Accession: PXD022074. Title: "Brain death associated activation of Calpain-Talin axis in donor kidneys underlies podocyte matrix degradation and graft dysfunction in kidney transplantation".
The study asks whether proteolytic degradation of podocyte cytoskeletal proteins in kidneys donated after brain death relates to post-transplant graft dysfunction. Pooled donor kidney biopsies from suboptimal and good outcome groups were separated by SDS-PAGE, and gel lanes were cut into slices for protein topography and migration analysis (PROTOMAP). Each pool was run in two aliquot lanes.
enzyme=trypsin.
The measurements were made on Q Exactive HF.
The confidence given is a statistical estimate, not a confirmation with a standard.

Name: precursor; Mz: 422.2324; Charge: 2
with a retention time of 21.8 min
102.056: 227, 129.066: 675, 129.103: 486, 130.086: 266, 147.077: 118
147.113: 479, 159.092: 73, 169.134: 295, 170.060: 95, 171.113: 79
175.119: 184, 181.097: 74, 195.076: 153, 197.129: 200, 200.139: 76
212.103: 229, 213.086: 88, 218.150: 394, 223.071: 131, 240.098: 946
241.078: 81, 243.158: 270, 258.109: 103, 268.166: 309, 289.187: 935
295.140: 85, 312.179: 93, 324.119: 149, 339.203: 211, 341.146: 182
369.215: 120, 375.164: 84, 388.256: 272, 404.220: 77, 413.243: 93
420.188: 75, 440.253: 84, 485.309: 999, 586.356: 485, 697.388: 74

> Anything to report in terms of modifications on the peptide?
No modifications to list.

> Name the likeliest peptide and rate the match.
EQTPVAAK
Confidence: 0.99

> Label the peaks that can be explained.
147.11 → y1+
218.15 → y2+
289.19 → y3+
388.26 → y4+
485.31 → y5+
243.16 → y5++
586.36 → y6+
258.11 → b2+
129.10 → y1-H2O+
130.09 → y1-NH3+
200.14 → y2-H2O+
697.39 → y7-NH3+
240.10 → b2-H2O+
341.15 → b3-H2O+
102.06 → a1+
169.13 → internal PV-CO
171.11 → internal VA
197.13 → internal PV
268.17 → internal PVA
339.20 → internal PVAA
369.22 → internal TPVA